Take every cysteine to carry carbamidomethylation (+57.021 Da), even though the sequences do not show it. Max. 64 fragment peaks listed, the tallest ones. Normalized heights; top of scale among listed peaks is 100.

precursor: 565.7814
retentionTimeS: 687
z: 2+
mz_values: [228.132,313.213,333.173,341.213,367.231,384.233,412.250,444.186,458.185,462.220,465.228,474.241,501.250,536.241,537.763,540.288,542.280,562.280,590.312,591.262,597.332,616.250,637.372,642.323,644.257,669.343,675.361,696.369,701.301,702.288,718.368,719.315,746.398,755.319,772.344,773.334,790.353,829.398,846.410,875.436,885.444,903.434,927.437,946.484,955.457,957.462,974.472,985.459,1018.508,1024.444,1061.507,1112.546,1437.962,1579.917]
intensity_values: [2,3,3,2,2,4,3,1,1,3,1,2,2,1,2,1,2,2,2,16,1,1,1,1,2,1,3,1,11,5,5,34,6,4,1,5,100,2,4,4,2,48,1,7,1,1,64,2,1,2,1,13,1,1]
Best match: GVALAQEEGEK (prob. 99%)
PTMs: none
Error: -11.7 ppm
Intensity explained: 76%
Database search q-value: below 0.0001
Protein's organism: Periconia digitata
Residues whose order the peaks leave open: G1-V2, G9-K11
Matched peaks: 228.132 -> b3+ | 333.173 -> y3+ | 341.213 -> b4+ | 412.250 -> b5+ | 458.185 -> AQEE internal | 462.220 -> y4+ | 591.262 -> y5+ | 669.343 -> b7+ | 701.301 -> y6-H2O+ | 702.288 -> y6-NH3+ | 719.315 -> y6+ | 772.344 -> y7-H2O+ | 773.334 -> y7-NH3+ | 790.353 -> y7+ | 903.434 -> y8+ | 957.462 -> y9-NH3+ | 974.472 -> y9+

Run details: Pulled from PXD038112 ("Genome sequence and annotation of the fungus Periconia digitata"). The sample was obtained from Periconia digitata. Conditions of this sample: strain: Y3 (CNCM I-4278); material: mycelium. Peptides were generated by digestion with trypsin. Acquisition instrument: timsTOF Pro.